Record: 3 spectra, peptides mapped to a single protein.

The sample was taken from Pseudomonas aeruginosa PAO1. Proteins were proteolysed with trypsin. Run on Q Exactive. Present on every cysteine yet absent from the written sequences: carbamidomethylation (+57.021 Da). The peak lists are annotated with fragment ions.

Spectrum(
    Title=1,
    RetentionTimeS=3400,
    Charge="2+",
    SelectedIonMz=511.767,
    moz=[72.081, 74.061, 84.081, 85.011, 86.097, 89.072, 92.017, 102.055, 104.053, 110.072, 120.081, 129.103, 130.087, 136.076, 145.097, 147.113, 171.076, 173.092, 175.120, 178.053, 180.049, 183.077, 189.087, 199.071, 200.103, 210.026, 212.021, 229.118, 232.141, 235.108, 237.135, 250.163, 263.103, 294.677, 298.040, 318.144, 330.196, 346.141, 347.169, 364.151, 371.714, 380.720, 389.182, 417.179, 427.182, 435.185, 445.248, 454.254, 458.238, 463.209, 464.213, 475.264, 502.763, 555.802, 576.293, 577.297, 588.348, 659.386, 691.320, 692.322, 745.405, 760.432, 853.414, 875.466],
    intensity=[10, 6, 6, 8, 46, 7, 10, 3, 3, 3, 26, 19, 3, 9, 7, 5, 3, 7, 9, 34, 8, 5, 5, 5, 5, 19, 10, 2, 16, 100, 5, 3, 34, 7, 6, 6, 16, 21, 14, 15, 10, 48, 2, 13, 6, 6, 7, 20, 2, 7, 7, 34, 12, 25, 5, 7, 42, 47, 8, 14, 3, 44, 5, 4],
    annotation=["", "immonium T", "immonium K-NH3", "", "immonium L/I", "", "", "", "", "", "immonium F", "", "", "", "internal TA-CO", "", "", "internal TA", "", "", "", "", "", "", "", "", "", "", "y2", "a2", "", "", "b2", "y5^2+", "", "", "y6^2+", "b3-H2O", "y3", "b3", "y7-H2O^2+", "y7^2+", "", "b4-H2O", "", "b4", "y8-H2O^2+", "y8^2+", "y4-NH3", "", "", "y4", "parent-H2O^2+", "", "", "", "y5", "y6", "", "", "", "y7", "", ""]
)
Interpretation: DFTALKDRG
ID confidence: 99%

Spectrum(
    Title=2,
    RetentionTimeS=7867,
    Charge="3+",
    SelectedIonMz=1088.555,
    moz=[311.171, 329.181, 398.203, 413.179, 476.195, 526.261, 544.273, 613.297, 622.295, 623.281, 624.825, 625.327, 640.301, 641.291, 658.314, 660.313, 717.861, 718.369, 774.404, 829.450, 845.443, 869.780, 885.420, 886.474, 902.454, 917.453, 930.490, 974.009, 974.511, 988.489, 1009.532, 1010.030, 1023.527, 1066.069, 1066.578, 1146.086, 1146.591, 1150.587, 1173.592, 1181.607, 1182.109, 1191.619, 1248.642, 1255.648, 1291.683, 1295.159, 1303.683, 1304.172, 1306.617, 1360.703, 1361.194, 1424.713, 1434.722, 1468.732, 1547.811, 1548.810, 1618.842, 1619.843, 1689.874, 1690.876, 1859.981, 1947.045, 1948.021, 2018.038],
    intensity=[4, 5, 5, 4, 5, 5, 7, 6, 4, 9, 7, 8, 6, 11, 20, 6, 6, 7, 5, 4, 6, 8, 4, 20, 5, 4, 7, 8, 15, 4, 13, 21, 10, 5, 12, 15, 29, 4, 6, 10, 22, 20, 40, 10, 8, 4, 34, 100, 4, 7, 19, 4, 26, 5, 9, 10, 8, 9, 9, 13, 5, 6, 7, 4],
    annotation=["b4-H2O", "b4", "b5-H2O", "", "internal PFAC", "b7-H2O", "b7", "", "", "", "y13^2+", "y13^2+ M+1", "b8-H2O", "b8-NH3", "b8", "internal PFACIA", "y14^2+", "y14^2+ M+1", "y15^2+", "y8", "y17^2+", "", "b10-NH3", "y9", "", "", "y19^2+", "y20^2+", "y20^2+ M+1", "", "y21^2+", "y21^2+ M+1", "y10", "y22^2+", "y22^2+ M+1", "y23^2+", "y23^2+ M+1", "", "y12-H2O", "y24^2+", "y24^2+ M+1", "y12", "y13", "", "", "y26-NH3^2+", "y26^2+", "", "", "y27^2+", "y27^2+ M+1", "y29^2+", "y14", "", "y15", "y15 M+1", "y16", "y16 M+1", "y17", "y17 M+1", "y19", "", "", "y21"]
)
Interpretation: LAGSSGANPFACIASGIAALWGPAHGGANEAVLR
ID confidence: 99%

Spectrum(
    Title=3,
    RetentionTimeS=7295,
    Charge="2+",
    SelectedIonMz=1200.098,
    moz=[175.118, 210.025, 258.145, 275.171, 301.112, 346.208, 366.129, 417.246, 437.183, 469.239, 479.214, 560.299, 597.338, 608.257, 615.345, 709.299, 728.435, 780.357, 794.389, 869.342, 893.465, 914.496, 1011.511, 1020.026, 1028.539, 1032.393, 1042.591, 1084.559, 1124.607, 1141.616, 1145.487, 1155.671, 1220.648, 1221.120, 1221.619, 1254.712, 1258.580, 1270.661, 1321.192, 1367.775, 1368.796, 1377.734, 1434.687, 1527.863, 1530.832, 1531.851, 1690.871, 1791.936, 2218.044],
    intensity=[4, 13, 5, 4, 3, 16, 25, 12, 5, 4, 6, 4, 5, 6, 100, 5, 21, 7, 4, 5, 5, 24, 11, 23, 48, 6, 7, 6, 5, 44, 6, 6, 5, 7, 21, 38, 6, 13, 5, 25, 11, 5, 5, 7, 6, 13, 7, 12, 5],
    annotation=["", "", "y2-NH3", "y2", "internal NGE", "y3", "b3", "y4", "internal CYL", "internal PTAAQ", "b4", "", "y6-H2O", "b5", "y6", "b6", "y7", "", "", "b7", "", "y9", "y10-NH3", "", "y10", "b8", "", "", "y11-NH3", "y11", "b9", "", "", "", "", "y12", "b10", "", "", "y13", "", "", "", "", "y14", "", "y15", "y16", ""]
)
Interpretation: SDYLETCYLLLNGELPTAAQK
ID confidence: 99%

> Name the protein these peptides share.
Citrate synthase (gltA, P14165).

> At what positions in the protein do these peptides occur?
SDYLETCYLLLNGELPTAAQK (81-101), LAGSSGANPFACIASGIAALWGPAHGGANEAVLR (241-274), DFTALKDRG (420-428).

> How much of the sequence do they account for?
The peptides include 64 of the 428 residues of the protein (15%).